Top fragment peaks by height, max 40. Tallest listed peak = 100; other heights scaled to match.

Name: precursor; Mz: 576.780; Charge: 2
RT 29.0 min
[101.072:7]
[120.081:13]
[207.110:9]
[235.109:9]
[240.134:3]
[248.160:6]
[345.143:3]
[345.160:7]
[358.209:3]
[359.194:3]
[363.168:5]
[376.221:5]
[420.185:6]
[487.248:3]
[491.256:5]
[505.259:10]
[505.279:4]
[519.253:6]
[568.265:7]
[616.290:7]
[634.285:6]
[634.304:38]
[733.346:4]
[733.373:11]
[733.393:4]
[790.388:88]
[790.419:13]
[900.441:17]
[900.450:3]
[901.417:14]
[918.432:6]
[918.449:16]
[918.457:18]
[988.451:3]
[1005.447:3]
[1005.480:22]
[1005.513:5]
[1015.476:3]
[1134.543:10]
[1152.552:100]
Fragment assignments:
- 248.160: y2
- 376.221: y3
- 505.259: y4
- 634.304: y5
- 733.373: y6
- 790.388: y7
- 918.449: y8
- 1005.480: y9
- 235.109: b2
- 363.168: b3
- 420.185: b4
- 519.253: b5
- 358.209: y3-H2O
- 359.194: y3-NH3
- 487.248: y4-H2O
- 616.290: y5-H2O
- 900.441: y8-H2O
- 901.417: y8-NH3
- 345.160: b3-H2O
- 988.451: b9-H2O
- 207.110: a2
- 491.256: a5
- 568.265: prec-NH3++
- 1152.552: prec
- 101.072: Q immonium
- 120.081: F immonium
Best candidate: FSQGVEEQTK, 0.99
Mods: none | Chemical formula: C49H77N13O19 | Calculated mass: 1151.5459 Da | Intensity explained: 83% | Backbone bonds with an ion: 8 of 9 | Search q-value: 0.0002 | Protein's organism: Fasciola hepatica | Order taken from the database: T9-K10

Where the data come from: The sample was obtained from Fasciola hepatica. The sample: material: extracellular vesicles from excretory-secretory products; time: adult stage, 5 h culture; extract: gravity flow dialysis isolation. Digest: trypsin.